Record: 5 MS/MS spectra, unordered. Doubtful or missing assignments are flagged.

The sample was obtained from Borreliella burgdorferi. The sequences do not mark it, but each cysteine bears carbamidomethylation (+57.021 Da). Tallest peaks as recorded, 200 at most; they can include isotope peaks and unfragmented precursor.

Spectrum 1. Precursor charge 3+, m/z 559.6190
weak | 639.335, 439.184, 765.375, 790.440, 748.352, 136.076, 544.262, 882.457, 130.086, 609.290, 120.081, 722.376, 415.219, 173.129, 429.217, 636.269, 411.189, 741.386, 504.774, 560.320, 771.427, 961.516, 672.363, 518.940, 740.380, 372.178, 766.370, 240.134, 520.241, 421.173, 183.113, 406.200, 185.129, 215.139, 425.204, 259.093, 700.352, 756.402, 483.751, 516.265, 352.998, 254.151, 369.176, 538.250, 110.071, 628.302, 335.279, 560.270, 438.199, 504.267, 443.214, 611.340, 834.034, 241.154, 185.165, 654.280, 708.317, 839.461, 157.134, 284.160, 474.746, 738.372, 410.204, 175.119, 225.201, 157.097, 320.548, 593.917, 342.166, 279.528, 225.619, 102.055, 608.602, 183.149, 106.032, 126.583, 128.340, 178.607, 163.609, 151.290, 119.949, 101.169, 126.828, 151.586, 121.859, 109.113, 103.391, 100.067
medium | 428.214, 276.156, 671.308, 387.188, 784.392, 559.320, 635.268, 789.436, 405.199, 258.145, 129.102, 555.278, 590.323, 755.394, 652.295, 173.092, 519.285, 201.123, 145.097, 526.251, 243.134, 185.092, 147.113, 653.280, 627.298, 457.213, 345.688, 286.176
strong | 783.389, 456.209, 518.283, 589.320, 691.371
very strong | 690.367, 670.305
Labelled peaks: nothing assigned
Possible sequences: no confident match

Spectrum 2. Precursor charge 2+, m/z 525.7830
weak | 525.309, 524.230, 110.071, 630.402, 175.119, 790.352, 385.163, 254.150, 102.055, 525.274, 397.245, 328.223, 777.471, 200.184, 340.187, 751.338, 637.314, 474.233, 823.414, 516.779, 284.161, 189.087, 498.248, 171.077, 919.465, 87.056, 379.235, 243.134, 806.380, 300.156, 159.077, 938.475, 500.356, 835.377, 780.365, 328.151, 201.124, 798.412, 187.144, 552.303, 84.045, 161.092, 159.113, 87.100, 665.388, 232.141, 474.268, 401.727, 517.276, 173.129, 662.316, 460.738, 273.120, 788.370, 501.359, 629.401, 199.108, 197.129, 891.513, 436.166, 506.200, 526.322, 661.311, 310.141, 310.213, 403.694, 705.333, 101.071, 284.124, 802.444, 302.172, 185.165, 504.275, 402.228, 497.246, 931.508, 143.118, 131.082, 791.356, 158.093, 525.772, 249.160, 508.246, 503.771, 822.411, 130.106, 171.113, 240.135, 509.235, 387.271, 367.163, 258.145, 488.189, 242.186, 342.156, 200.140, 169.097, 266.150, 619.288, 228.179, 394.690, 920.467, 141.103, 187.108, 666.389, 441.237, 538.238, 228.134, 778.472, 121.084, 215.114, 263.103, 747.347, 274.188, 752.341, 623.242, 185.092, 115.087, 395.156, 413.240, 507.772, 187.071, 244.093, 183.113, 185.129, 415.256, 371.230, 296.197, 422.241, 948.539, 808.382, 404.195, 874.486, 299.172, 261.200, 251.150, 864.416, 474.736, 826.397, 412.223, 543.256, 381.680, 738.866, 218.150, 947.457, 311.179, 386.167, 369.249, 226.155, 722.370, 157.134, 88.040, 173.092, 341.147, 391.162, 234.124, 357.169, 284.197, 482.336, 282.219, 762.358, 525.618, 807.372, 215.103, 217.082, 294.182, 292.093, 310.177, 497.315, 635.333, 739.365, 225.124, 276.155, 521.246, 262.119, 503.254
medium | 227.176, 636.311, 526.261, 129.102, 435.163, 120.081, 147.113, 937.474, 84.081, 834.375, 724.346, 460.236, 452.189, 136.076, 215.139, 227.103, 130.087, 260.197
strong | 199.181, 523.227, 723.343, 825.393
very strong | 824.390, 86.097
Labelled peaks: nothing assigned
Possible sequences: no reliable match

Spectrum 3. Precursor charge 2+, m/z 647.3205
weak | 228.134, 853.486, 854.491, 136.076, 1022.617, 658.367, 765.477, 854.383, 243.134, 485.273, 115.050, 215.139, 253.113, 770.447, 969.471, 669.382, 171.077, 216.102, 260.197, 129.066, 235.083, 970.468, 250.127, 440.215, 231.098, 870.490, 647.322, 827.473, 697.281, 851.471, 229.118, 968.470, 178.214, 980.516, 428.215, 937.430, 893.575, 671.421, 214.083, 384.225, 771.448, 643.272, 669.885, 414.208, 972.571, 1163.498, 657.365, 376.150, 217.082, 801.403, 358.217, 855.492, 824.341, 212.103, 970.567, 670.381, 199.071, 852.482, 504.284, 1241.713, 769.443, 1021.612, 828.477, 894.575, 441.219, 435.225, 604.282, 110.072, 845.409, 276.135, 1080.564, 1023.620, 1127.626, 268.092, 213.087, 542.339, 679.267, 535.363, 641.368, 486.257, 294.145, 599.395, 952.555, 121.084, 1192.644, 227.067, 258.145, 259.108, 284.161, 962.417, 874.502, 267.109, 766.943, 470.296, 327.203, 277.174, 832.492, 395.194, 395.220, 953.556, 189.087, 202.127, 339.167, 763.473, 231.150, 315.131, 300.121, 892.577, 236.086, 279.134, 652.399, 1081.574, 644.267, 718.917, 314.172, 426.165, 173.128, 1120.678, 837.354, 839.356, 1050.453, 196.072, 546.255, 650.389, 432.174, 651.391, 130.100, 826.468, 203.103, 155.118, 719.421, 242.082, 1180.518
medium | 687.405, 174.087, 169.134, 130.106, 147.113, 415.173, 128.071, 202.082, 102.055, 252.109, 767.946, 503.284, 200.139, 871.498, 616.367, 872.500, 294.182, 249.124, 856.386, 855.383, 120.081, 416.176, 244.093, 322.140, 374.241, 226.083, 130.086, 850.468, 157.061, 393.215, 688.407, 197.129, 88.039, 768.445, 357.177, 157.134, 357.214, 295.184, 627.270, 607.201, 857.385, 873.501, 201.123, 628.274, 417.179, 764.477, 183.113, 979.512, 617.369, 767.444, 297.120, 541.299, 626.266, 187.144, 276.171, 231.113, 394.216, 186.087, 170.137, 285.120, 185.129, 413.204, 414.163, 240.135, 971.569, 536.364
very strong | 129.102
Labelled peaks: nothing assigned
Possible sequences: no peptide assigned

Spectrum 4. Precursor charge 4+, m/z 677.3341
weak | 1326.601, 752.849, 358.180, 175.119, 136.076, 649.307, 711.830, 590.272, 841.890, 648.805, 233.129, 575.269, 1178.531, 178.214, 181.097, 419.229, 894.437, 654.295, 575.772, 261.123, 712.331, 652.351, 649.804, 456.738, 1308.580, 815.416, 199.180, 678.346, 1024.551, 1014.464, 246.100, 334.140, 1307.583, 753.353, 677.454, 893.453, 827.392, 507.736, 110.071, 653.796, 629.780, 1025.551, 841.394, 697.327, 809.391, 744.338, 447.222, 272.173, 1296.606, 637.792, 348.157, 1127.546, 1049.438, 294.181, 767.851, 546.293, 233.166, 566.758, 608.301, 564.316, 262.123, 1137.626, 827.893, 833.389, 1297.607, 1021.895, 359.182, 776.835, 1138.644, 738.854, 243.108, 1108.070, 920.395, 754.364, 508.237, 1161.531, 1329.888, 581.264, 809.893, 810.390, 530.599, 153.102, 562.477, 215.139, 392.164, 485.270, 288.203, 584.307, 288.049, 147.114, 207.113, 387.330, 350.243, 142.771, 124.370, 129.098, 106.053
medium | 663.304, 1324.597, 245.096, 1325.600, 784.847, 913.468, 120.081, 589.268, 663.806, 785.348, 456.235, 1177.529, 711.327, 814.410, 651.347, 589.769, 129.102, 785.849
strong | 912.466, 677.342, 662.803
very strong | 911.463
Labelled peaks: 175.119 (y1+), 564.316 (y4+), 651.347 (y5+), 814.410 (y6+), 911.463 (y7+), 456.235 (y7++), 1024.551 (y8+), 1137.626 (y9+), 608.301 (y20++++), 1014.464 (b9+), 507.736 (b9++), 1177.529 (b10+), 589.268 (b10++), 1324.597 (b11+), 662.803 (b11++), 711.327 (b12++), 784.847 (b13++), 841.394 (b14++), 893.453 (y7-H2O+), 894.437 (y7-NH3+), 653.796 (b11-H2O++), 654.295 (b11-NH3++), 1296.606 (a11+), 233.129 (M[+15.9949]L-CO internal), 245.096 (PM[+15.9949] internal), 261.123 (M[+15.9949]L internal), 348.157 (PYS internal), 358.180 (PM[+15.9949]L internal), 392.164 (FPM[+15.9949] internal), 110.071 (H immonium), 120.081 (F immonium), 136.076 (Y immonium), 246.100 (PM[+15.9949] internal 13C), 359.182 (PM[+15.9949]L internal 13C), 456.738 (y7++ 13C), 508.237 (b9++ 13C), 589.769 (b10++ 13C), 590.272 (b10++ 13C2), 652.351 (y5+ 13C), 663.304 (b11++ 13C), 663.806 (b11++ 13C2), 711.830 (b12++ 13C), 712.331 (b12++ 13C2), 785.348 (b13++ 13C), 785.849 (b13++ 13C2), 815.416 (y6+ 13C), 841.890 (b14++ 13C), 912.466 (y7+ 13C), 913.468 (y7+ 13C2), 1025.551 (y8+ 13C), 1138.644 (y9+ 13C), 1178.531 (b10+ 13C), 1297.607 (a11+ 13C), 1325.600 (b11+ 13C), 1326.601 (b11+ 13C2)
Possible sequences: {"FKETGHENAYFPM[+15.9949]LIPYSFLER with an M+1 precursor": 0.99}
PTMs: oxidation on M13
Cleavages seen: 12 of 21

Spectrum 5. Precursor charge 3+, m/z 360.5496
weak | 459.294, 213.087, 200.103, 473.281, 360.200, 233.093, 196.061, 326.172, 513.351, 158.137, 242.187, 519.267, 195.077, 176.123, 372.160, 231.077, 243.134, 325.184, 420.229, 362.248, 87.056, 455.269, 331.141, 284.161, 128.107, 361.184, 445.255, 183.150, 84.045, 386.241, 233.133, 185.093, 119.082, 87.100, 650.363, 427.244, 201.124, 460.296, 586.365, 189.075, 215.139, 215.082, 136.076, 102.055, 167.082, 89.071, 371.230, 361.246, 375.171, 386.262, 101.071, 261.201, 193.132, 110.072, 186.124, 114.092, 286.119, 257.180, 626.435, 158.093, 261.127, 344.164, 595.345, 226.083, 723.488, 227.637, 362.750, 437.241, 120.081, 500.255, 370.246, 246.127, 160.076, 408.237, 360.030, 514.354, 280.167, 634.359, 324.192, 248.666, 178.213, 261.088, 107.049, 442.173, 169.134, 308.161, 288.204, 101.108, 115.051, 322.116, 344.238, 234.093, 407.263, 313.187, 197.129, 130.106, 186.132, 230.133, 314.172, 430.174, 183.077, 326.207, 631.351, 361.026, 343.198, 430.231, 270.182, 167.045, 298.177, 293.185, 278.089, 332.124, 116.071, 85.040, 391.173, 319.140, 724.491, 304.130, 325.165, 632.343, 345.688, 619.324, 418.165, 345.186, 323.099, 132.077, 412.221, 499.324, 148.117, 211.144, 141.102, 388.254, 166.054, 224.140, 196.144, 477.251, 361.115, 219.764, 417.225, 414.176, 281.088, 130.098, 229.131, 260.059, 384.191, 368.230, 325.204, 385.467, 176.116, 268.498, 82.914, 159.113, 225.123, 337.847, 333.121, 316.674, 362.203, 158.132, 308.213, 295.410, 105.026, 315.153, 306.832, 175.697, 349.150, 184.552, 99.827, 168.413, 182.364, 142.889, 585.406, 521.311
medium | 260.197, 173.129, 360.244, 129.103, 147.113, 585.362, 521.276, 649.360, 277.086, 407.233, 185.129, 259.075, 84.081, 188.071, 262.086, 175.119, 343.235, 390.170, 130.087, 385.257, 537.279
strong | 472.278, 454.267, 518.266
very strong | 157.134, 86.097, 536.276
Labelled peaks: 147.113 (y1+), 260.197 (y2+), 472.278 (y4+), 585.362 (y5+), 293.185 (y5++), 362.203 (b6++), 129.103 (y1-H2O+), 130.087 (y1-NH3+), 242.187 (y2-H2O+), 454.267 (y4-H2O+), 370.246 (a3+), 325.184 (NIP internal), 326.172 (PIN[+0.9840] internal), 84.081 (K-NH3 immonium), 86.097 (L/I immonium), 87.056 (N immonium), 101.108 (K immonium), 87.100 (L/I immonium 13C), 130.106 (y1-H2O+ 13C), 148.117 (y1+ 13C), 261.201 (y2+ 13C), 455.269 (y4-H2O+ 13C), 473.281 (y4+ 13C), 586.365 (y5+ 13C)
Possible sequences: {"[+42.0106]-KNIPIN[+0.9840]PLK": 0.90}
PTMs: acetylation on the N-terminus and deamidation on N6
Precursor mass error: -10.8 ppm
Cleavages seen: 5 of 8